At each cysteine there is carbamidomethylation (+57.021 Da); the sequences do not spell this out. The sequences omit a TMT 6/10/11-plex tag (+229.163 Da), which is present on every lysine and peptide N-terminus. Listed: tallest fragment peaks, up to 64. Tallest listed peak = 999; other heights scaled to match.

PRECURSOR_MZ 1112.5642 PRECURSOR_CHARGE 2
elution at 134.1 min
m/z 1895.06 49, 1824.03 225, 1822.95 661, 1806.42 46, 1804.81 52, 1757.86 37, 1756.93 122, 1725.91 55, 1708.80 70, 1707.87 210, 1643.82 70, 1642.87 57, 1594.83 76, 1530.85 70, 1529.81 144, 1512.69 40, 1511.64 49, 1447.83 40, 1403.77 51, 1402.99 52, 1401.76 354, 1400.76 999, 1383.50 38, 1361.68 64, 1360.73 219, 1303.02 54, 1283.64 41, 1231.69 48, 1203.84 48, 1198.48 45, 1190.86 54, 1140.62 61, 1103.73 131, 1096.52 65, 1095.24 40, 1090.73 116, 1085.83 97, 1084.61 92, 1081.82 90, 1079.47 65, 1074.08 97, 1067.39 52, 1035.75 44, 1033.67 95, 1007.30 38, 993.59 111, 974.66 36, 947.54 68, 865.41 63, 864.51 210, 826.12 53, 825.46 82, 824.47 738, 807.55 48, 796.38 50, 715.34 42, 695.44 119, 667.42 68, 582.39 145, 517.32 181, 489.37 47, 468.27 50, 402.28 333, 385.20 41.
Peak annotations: y3 +NLR (402.28); y4 +N(deam) (517.32); y7 +SFI (864.51); y8 +E (993.59); y9 +F (1140.62); y11 +PY (1400.76); y12 +E (1529.81); y13 +L (1642.87); y14 +N (1756.93); y15(2+) +H (947.54); b2 +TH (468.27); b3 +N (582.39); b4 +L (695.44); b5 +E (824.47); b7 +PY (1084.61); b8 +F (1231.69); b9 +E (1360.73); b10 +S (1447.83); b11 +F (1594.83); b12 +I (1707.87); b13 +N(deam) (1822.95); y3-NH3 (385.20); b5-NH3 (807.55); a4 (667.42); parent-H2O(2+) (1103.73); b5 isotope (825.46); y7 isotope (865.41); b9 isotope (1361.68); y11 isotope (1401.76); y12 isotope (1530.85); y13 isotope (1643.82); b12 isotope (1708.80); y14 isotope (1757.86); b13 isotope (1824.03)
Best hit: THNLEPYFESFIN(deam)NLR
How sure: firm, 99%
Calculated monoisotopic mass: 2223.1163 Da | Error: -1.1 ppm | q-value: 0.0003 | Protein match: Keratin, type II cytoskeletal 1 (KRT1, P04264)

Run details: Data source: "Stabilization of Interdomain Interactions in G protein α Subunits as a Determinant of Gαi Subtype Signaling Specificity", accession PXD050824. Source organism: Homo sapiens. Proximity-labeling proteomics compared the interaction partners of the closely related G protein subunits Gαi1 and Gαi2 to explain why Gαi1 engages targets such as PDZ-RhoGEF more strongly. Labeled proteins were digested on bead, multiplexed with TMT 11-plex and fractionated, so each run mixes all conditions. Protease used: trypsin. Instrument used: Orbitrap Fusion. Fragmentation used: CID. Fragment m/z values are accurate only to about 0.5.